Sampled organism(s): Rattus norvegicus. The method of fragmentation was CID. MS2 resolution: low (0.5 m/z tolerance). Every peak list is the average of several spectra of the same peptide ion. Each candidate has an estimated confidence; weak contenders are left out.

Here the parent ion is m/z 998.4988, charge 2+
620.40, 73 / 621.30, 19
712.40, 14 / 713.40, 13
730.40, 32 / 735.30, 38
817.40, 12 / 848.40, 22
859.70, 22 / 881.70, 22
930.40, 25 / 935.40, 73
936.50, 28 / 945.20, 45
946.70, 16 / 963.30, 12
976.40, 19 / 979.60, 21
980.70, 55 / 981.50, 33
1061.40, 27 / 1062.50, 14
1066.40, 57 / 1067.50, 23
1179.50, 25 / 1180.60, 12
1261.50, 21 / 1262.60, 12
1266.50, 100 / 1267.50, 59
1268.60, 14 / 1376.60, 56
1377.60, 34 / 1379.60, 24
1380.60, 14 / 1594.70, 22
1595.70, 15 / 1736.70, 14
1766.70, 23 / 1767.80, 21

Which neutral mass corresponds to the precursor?
A neutral mass of 1994.983 Da follows from (m/z − 1.00728) × 2.

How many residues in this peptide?
19 residues long.

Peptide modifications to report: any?
No, none to report.

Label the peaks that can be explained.
m/z 620.40: y6
m/z 735.30: y7
m/z 848.40: y8
m/z 935.40: y9
m/z 1066.40: y10
m/z 1179.50: y11
m/z 1266.50: y12
m/z 1379.60: y13
m/z 1594.70: y15
m/z 1766.70: y17
m/z 730.40: b7
m/z 817.40: b8
m/z 930.40: b9
m/z 1061.40: b10
m/z 1261.50: b12
m/z 1376.60: b13
m/z 1736.70: b17
m/z 712.40: b7-H2O
m/z 621.30: y6 iso1
m/z 936.50: y9 iso1
m/z 1062.50: b10 iso1
m/z 1067.50: y10 iso1
m/z 1180.60: y11 iso1
m/z 1262.60: b12 iso1
m/z 1267.50: y12 iso1
m/z 1377.60: b13 iso1
m/z 1380.60: y13 iso1
m/z 1595.70: y15 iso1
m/z 1767.80: y17 iso1

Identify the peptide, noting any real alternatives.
{"TKGDNTISLMSIDSGSEIK": 0.99}